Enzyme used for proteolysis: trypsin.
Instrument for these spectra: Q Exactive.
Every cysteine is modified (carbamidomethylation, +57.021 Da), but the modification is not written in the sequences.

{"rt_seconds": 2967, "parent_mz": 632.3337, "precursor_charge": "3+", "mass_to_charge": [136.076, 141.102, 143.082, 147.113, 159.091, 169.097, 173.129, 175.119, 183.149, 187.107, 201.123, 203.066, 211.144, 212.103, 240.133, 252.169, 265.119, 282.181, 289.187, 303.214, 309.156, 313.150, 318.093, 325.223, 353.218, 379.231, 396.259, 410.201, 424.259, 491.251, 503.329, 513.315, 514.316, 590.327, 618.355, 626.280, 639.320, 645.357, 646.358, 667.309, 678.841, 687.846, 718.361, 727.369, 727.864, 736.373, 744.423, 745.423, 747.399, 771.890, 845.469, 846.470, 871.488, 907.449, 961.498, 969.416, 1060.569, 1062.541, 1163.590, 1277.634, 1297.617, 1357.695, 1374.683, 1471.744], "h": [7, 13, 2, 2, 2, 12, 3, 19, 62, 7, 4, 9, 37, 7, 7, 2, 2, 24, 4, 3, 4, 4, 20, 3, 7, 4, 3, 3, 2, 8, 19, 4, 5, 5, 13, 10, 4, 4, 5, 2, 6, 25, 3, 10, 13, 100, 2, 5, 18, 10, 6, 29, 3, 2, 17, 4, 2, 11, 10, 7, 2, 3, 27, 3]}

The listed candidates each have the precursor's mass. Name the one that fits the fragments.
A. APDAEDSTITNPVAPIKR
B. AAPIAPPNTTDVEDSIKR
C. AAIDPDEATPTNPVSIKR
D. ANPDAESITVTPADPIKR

B fits best. A count of matched b and y ions gives 3 for A, 21 for B, 5 for C and 2 for D.

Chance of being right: 0.99
Fragment assignments:
736.37  y13^2+
183.15  int(PI-28)
211.14  int(PI)
846.47  y7
1374.68  y12
687.85  y12^2+
282.18  int(API)
175.12  y1
503.33  y4
747.40  y6
961.50  y8
141.10  int(AP-28)
618.36  b7
727.86  y13-17^2+
169.10  int(AP)
1062.54  y9
771.89  y14^2+
727.37  y13-18^2+
1163.59  y10
626.28  int(PPNTTD)
353.22  b4
212.10  int(PN)
1277.63  b13
240.13  b3
678.84  y12-18^2+
590.33  int(PIAPPN)
309.16  int(PPN)
379.23  int(PIAP)
639.32  y11^2+
313.15  int(PNT)
201.12  int(SI)
1471.74  y13
303.21  y2
325.22  a4
173.13  int(SI-28)
396.26  a5
410.20  int(PPNT)
143.08  b2
252.17  y4^2+
424.26  b5
Probable co-eluting peptide: SDDVTVDAGLAAK, charge 2, m/z 631.32; its peaks: y1 147.11, b2 203.07, y3 289.19, b3 318.09, y7 645.36, y8 744.42, y9 845.47